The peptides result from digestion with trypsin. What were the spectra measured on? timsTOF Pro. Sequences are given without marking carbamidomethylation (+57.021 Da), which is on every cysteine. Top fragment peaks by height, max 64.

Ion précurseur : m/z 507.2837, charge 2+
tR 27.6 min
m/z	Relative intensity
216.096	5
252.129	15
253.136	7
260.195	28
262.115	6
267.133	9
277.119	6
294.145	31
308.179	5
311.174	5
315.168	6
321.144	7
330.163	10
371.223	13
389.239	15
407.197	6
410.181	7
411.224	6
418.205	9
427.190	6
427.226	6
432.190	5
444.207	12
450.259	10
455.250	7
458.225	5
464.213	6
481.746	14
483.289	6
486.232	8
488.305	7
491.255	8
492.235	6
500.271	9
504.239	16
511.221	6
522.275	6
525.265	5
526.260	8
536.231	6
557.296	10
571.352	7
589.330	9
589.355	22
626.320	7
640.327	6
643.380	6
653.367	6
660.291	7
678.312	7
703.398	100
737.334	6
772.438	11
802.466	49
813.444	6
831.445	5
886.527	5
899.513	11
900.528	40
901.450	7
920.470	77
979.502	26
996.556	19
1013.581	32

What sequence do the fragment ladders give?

The precursor's neutral mass is 1012.553 Da, given m/z 507.2837 and charge 2+.

y ladder, starting at 19.018 for water plus a proton, read from the C-terminus:
y2 260.195: +241.177 = a gap (could be K + L/I, in either order)
y3 389.239: +129.044 = E
y4 488.305: +99.066 = V
y5 589.355: +101.050 = T
y6 703.398: +114.043 = N
y7 802.466: +99.068 = V
y8 899.513: +97.047 = P
The gap from the last y ion to the whole peptide (MH+) is 114.05, which corresponds to N

b ions read from the N-terminal end; the starting point is a proton (1.007):
b? 311.174: +310.167 = a gap, left open
b? 526.260: +215.086 = a gap (could be N + T, or Q + S, in either order)

What the steps support is NPVNTVE(241.177 Da); they leave the rest open.

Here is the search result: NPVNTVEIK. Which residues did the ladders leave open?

IK accounts for the 241.177 gap (calc. 241.179).
Total: 1012.555 Da calculated, 1012.553 Da from the precursor.

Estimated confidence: firm, 99%
Matched peaks:
260.195 y2
389.239 y3
488.305 y4
589.355 y5
703.398 y6
802.466 y7
899.513 y8
450.259 y8++
311.174 b3
526.260 b5
371.223 y3-H2O
571.352 y5-H2O
294.145 b3-NH3
407.197 b4-H2O
737.334 b7-NH3
315.168 internal VNT
330.163 internal TVE
444.207 internal NTVE
640.327 internal PVNTVE